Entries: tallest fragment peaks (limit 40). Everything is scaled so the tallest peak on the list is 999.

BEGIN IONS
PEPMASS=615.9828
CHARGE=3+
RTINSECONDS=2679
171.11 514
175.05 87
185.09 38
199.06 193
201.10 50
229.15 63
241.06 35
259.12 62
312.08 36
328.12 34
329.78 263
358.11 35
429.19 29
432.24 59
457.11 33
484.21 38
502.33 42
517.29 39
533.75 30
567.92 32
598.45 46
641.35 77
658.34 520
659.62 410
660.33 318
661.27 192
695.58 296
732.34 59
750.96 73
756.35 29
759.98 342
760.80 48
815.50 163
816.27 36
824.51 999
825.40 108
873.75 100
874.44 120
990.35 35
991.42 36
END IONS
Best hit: VVEEAPSTFLDPETRR
How sure: near certain
Competing matches: none
Modified residues: none
Molecular formula: C80H128N22O28
Calculated mass: 1844.9268 Da
Error: -0.1 ppm
Intensity explained: 75%
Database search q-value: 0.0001
Source protein: Propionyl-CoA carboxylase alpha chain, mitochondrial (pcca.L, A0A1L8HH71)
Neutral mass: 1844.927 Da
Residues whose order the peaks leave open: P6-S7, F9-D11, P12-E13, T14-R15
Ions assigned: 824.51 -> y14++, 658.34 -> y5, 171.11 -> a2, 659.62 -> y11++, 759.98 -> y13++, 695.58 -> y12++, 329.78 -> y5++, 199.06 -> b2, 815.50 -> y14-H2O++, 873.75 -> y15++, 175.05 -> y1, 641.35 -> y5-NH3, 750.96 -> y13-H2O++, 432.24 -> y3, 517.29 -> y8++, 328.12 -> b3, 457.11 -> b4, 567.92 -> y9++, 756.35 -> y6-NH3, 429.19 -> a4

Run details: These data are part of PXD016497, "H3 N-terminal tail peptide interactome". The sample material stems from Xenopus laevis. Conditions of this sample: material: egg extract; extract: biotinylated H3.3 N-terminal tail peptide pull-down, streptavidin beads. Peptides were produced with trypsin as the protease. Fragment spectra were generated by HCD and measured on Orbitrap Fusion. Low-resolution MS/MS; allow 0.5 m/z on fragment masses.